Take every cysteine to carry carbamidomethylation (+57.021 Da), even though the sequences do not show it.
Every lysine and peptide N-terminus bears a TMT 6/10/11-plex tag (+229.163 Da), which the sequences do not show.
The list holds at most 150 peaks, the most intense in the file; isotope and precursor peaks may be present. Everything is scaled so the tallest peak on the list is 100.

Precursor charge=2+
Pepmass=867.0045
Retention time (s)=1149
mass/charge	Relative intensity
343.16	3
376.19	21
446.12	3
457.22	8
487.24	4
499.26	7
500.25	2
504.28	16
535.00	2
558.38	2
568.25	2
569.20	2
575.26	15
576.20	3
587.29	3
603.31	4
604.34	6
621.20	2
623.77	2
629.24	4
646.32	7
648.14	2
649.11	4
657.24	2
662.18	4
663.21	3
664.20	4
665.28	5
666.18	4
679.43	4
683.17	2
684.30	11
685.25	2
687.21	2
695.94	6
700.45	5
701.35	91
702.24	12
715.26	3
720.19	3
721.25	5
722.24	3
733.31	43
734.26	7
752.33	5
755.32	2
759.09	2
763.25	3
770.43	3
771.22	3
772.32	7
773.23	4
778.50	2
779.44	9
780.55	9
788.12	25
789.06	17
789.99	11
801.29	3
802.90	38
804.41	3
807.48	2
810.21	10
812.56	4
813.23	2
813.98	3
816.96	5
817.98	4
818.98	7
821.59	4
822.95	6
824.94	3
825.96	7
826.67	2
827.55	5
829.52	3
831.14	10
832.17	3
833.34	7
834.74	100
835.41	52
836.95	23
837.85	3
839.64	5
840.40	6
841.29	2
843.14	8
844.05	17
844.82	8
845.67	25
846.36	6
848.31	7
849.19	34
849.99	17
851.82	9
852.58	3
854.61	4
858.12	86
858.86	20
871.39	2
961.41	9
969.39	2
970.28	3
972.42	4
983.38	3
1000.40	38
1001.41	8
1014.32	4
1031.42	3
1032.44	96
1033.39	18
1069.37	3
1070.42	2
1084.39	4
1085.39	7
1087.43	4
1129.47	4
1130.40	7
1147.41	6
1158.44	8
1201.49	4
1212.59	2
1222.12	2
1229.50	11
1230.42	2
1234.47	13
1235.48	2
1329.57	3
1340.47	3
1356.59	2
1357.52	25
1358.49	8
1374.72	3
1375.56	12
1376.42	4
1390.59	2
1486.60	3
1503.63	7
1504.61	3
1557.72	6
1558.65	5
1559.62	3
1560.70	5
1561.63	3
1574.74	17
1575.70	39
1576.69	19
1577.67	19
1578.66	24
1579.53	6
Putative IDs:
1) LRSDAVESAAQK: high
Modifications: only the fixed ones; Theoretical neutral mass: 1731.9885 Da; Matched intensity: 42%; Cleavages seen: 11 of 11; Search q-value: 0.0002; From protein: Probable RNA polymerase II nuclear localization protein SLC7A6OS (SLC7A6OS, Q96CW6); Taxon: Homo sapiens; Stretches of unproven order: none
Peaks accounted for: 376.19 = y1 | 504.28 = y2 | 575.26 = y3 | 646.32 = y4 | 733.31 = y5 | 961.41 = y7 | 1032.44 = y8 | 1147.41 = y9 | 1234.47 = y10 | 1390.59 = y11 | 343.16 = b1 | 499.26 = b2 | 701.35 = b4 | 772.32 = b5 | 871.39 = b6 | 1000.40 = b7 | 1087.43 = b8 | 1158.44 = b9 | 1229.50 = b10 | 1357.52 = b11 | 629.24 = y4-NH3 | 1129.47 = y9-H2O | 568.25 = b3-H2O | 569.20 = b3-NH3 | 684.30 = b4-NH3 | 755.32 = b5-NH3 | 983.38 = b7-NH3 | 1212.59 = b10-NH3 | 858.12 = p-H2O^2 | 858.86 = p-NH3^2 | 500.25 = b2 iso1 | 576.20 = y3 iso1 | 685.25 = b4-NH3 iso1 | 702.24 = b4 iso1 | 734.26 = y5 iso1 | 773.23 = b5 iso1 | 1001.41 = b7 iso1 | 1033.39 = y8 iso1 | 1230.42 = b10 iso1 | 1235.48 = y10 iso1 | 1358.49 = b11 iso1

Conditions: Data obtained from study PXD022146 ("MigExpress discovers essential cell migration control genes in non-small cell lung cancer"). The sample originates from Homo sapiens. The sample: material: cultured cells (cell lysate); medium: RPMI with 10% FBS. Cleavage enzyme: trypsin. Instrument: Orbitrap Fusion Lumos (fragmentation by CID). Fragment masses are of low resolution, good to about 0.5 m/z.